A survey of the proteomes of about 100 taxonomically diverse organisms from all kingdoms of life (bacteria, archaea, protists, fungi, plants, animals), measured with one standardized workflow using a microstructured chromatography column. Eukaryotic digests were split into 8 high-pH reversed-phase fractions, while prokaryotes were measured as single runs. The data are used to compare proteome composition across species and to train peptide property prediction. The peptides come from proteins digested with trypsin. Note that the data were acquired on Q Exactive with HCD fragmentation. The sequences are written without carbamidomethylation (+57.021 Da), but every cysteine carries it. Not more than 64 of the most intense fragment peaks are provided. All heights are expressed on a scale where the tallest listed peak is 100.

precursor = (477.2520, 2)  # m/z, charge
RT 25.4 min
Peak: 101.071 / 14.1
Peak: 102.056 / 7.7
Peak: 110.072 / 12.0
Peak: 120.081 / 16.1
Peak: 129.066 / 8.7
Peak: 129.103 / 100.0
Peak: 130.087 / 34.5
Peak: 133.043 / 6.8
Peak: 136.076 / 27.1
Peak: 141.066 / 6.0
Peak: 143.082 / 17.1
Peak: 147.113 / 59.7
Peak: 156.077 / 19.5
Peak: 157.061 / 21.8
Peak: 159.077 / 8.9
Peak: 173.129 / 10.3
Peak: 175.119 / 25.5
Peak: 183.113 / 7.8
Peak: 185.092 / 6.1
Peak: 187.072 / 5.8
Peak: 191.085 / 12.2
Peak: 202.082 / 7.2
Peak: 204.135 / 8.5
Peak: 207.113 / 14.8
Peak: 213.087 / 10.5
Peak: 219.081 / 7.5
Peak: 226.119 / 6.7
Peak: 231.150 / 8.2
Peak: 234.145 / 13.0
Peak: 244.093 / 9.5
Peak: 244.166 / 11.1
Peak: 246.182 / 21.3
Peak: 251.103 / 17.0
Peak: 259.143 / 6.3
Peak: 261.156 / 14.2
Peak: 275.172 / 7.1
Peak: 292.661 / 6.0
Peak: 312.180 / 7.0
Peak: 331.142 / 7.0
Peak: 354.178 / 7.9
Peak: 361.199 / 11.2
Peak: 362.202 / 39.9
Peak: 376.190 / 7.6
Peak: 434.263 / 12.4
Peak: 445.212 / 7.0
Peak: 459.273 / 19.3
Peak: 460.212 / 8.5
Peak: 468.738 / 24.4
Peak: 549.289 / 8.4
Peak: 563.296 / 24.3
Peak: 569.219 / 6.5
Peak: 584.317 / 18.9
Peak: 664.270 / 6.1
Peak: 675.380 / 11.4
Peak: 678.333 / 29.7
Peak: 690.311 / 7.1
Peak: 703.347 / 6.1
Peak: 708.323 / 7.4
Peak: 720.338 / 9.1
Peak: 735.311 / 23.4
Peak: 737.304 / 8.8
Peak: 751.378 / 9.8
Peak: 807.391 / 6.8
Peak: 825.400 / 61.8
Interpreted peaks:
129.103: y1-H2O
825.400: y7
147.113: y1
130.087: y1-NH3
678.333: y6
468.738: precursor-NH3^2+
246.182: y2
120.081: immonium F
434.263: y4
549.289: y5
102.056: immonium E
708.323: b6
690.311: b6-H2O
807.391: b7
259.143: b2-NH3
Peptide call: KFEDSTVK
Estimated probability: 0.99
PTMs: none
Molecular formula: C42H68N10O15
Monoisotopic mass: 952.4866 Da
Precursor mass error: +3.0 ppm
Share of listed intensity explained: 41%
Cleavages seen: 6 of 7
Protein: Protein disulfide-isomerase A3 (PDIA3, Q8JG64)
Protein positions: 212-219
Observed mass: 952.489 Da